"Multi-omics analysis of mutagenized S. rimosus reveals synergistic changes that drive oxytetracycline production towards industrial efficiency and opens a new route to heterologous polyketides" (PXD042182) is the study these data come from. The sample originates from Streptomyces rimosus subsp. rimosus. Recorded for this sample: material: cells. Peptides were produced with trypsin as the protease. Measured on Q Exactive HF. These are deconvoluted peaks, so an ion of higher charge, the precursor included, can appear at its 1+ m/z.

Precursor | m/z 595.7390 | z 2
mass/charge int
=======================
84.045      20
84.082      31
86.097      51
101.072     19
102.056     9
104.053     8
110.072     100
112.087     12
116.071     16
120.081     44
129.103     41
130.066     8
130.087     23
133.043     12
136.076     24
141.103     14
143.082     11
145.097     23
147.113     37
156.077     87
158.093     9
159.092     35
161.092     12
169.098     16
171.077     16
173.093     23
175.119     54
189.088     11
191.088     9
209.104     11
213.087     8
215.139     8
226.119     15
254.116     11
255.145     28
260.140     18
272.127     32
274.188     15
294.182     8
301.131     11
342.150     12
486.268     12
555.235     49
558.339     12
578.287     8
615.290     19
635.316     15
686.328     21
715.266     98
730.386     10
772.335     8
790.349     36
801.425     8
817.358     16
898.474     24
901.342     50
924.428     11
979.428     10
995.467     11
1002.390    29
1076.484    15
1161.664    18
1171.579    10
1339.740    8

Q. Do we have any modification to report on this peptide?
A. Yes, as follows: carbamidomethylation on C5 and carbamidomethylation on C8.

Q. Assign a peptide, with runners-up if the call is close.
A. STTWC[+57.0215]GYC[+57.0215]R, 0.99

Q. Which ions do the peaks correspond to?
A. R-NH3 immonium 112.087 | C(cam) immonium 133.043 | Y immonium 136.076 | y(1)-NH3 158.093 | W immonium 159.092 | a(2) 161.092 | b(2)-H2O 171.077 | y(1) 175.119 | b(2) 189.088 | b(3)-H2O 272.127 | y(4) 555.235 | y(5) 715.266 | y(6) 901.342 | y(7) 1002.390

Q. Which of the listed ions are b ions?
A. b2.

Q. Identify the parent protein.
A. Glutaredoxin (SRIMR7_13580, A0ABY3Z0S8), residues 9 to 17.

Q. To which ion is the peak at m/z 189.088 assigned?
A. It is b(2) at m/z 189.088: the first 2 residues (ST), charge 1+.

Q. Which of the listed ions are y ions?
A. y1, y4, y5, y6 and y7.